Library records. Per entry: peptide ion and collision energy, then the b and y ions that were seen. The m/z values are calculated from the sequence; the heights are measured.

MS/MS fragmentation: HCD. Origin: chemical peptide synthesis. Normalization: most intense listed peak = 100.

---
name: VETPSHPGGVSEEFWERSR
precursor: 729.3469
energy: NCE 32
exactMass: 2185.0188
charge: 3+
mz: [175.119, 209.630, 229.118, 330.166, 418.252, 440.725, 505.246, 651.310, 691.328, 719.839, 768.365, 836.895, 880.411, 928.937, 979.461, 1043.983]
RelativeIntensity: [3, 3, 29, 6, 2, 5, 3, 4, 3, 7, 100, 10, 11, 42, 11, 3]
label: ["y1", "y3++", "b2", "b3", "y3", "y6++", "y7++", "b6", "y11++", "y12++", "y13++", "y14++", "y15++", "y16++", "y17++", "y18++"]

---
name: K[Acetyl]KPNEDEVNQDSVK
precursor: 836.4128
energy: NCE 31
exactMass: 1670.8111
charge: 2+
mz: [147.113, 299.208, 333.213, 576.299, 687.313, 690.342, 751.360, 789.410, 918.453, 982.484, 1033.480, 1162.522, 1276.565, 1373.618]
RelativeIntensity: [3, 68, 4, 3, 17, 11, 14, 3, 9, 4, 4, 4, 4, 100]
label: ["y1", "b2", "y3", "y5", "y12++", "y6", "y13++", "y7", "y8", "b8", "y9", "y10", "y11", "y12"]

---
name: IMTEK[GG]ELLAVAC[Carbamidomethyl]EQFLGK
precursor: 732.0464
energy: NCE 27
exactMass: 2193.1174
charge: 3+
mz: [147.113, 204.134, 245.132, 317.218, 346.180, 441.213, 464.287, 475.222, 476.731, 480.247, 526.266, 536.789, 561.784, 572.308, 592.345, 618.326, 621.842, 717.360, 721.388, 846.403, 860.459, 865.926, 881.419, 939.460, 952.456, 959.487, 975.504, 1041.024, 1051.524, 1072.571, 1122.561, 1143.608, 1235.645, 1242.676, 1313.713, 1348.729, 1477.772]
RelativeIntensity: [6, 31, 19, 12, 4, 11, 13, 3, 14, 6, 9, 8, 6, 16, 12, 5, 5, 5, 22, 10, 4, 2, 67, 2, 100, 25, 17, 5, 39, 14, 33, 28, 8, 6, 3, 2, 1]
label: ["y1", "y2", "b2", "y3", "b3", "y7++", "y4", "b4", "y8++", "b7++", "y9++", "b8++", "y10++", "b9++", "y5", "y11++", "b10++", "b5", "y6", "b6", "y14++", "b14++", "y7", "b15++", "y8", "b7", "y16++", "y17++", "y9", "b8", "y10", "b9", "y11", "b10", "b11", "y12", "y13"]

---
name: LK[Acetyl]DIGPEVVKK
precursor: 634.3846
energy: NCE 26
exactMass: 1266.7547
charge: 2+
mz: [147.113, 275.208, 284.197, 374.276, 399.224, 473.345, 492.790, 512.308, 569.329, 577.843, 699.440, 756.461, 795.425, 869.545, 894.493, 984.572, 993.562, 1121.656, 1154.678]
RelativeIntensity: [10, 12, 52, 8, 48, 5, 3, 12, 7, 44, 16, 54, 1, 29, 8, 100, 8, 3, 4]
label: ["y1", "y2", "b2", "y3", "b3", "y4", "y9++", "b4", "b5", "y10++", "y6", "y7", "b7", "y8", "b8", "y9", "b9", "b10", "y10"]

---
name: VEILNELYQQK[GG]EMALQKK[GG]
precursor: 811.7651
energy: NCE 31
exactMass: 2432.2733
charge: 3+
mz: [229.118, 261.156, 342.202, 389.251, 455.286, 517.309, 602.329, 630.393, 666.359, 698.372, 701.430, 730.388, 811.456, 811.920, 832.471, 868.462, 932.983, 961.514, 974.519, 990.004, 1046.546, 1103.089, 1167.610, 1203.651, 1331.710, 1459.769, 1622.832]
RelativeIntensity: [100, 19, 36, 34, 6, 18, 5, 24, 4, 7, 27, 6, 15, 34, 19, 15, 17, 22, 2, 35, 26, 14, 3, 10, 8, 6, 5]
label: ["b2", "y1", "b3", "y2", "b4", "y3", "y8++", "y4", "y9++", "b6", "y5", "y10++", "b7", "y11++", "y6", "y12++", "y13++", "y7", "b8", "y14++", "y15++", "y16++", "y17++", "y8", "y9", "y10", "y11"]

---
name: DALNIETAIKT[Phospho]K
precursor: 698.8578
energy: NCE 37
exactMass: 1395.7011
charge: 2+
mz: [147.113, 187.071, 300.155, 328.127, 414.198, 456.222, 527.282, 549.284, 569.306, 640.343, 641.344, 741.391, 828.410, 870.433, 983.517, 1097.560]
RelativeIntensity: [15, 100, 65, 5, 54, 15, 18, 2, 14, 13, 2, 24, 4, 19, 20, 11]
label: ["y1", "b2", "b3", "y2", "b4", "y3", "b5", "y9++", "y4", "y5", "y11++", "y6", "b8", "y7", "y8", "y9"]

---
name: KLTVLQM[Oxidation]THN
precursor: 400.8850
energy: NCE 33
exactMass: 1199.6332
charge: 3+
mz: [133.061, 186.087, 242.186, 270.120, 323.634, 343.234, 371.167, 380.176, 442.302, 518.203, 555.386, 646.261, 683.445, 759.345]
RelativeIntensity: [18, 1, 26, 61, 3, 22, 36, 2, 100, 38, 19, 9, 2, 2]
label: ["y1", "y3++", "b2", "y2", "y5++", "b3", "y3", "y6++", "b4", "y4", "b5", "y5", "b6", "y6"]

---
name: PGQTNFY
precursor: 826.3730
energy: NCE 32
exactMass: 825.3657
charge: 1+
mz: [155.081, 283.140, 329.150, 384.188, 498.231, 645.299]
RelativeIntensity: [12, 100, 19, 43, 27, 32]
label: ["b2", "b3", "y2", "b4", "b5", "b6"]

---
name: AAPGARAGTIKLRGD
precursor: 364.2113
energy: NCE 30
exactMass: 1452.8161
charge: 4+
mz: [134.045, 143.081, 294.677, 347.167, 351.219, 386.563, 405.570, 430.253, 437.921, 460.251, 461.600, 579.341, 588.346, 607.852, 656.378, 701.430, 859.500, 930.537]
RelativeIntensity: [1, 19, 7, 7, 3, 2, 23, 2, 100, 51, 2, 9, 41, 99, 5, 5, 1, 1]
label: ["y1", "b2", "y5++", "y3", "y6++", "y11+++", "y12+++", "y8++", "y13+++", "y4", "y14+++", "y11++", "y5", "y12++", "y13++", "y6", "y8", "y9"]

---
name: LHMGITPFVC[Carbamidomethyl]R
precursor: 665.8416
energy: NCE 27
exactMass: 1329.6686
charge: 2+
mz: [175.119, 251.150, 382.191, 390.197, 434.218, 439.212, 552.296, 609.300, 653.344, 678.339, 779.387, 892.471, 949.492, 996.534, 1080.533]
RelativeIntensity: [4, 87, 31, 1, 2, 10, 13, 49, 5, 24, 25, 8, 52, 2, 100]
label: ["y1", "b2", "b3", "y6++", "y3", "b4", "b5", "y10++", "b6", "y5", "y6", "y7", "y8", "b9", "y9"]

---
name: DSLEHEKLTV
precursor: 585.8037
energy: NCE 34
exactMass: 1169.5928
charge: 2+
mz: [110.071, 118.086, 203.066, 219.134, 316.150, 332.218, 363.711, 420.198, 428.232, 445.193, 460.313, 476.740, 484.774, 527.264, 528.290, 582.252, 589.356, 711.294, 726.414, 839.389, 855.457, 952.473, 968.541, 1053.521]
RelativeIntensity: [22, 18, 33, 100, 11, 3, 18, 3, 6, 5, 13, 14, 11, 21, 9, 16, 9, 20, 16, 18, 6, 11, 2, 2]
label: ["imm(H)", "y1", "b2", "y2", "b3", "y3", "y6++", "b7++", "y7++", "b4", "y4", "b8++", "y8++", "b9++", "y9++", "b5", "y5", "b6", "y6", "b7", "y7", "b8", "y8", "b9"]

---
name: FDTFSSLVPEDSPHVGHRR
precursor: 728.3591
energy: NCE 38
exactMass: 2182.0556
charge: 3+
mz: [175.119, 263.103, 364.150, 381.218, 429.744, 468.279, 473.260, 525.300, 530.773, 595.295, 624.369, 643.821, 693.355, 749.897, 793.413, 836.929, 858.481, 910.464, 945.513, 960.987, 1018.501, 1286.635]
RelativeIntensity: [30, 45, 15, 6, 9, 2, 100, 5, 11, 1, 3, 56, 17, 8, 13, 29, 3, 12, 9, 5, 2, 6]
label: ["y1", "b2", "b3", "y6++", "y7++", "y3", "y8++", "y4", "y9++", "y10++", "y5", "y11++", "y12++", "y13++", "y14++", "y15++", "y7", "y16++", "y8", "y17++", "y18++", "y11"]

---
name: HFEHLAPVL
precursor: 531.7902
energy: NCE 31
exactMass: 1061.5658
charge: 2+
mz: [132.102, 231.170, 276.122, 285.135, 328.223, 332.664, 368.182, 399.260, 414.177, 416.709, 466.243, 551.236, 664.320, 735.357]
RelativeIntensity: [12, 8, 11, 9, 49, 25, 76, 4, 12, 20, 5, 43, 25, 100]
label: ["y1", "y2", "b4++", "b2", "y3", "b5++", "b6++", "y4", "b3", "b7++", "b8++", "b4", "b5", "b6"]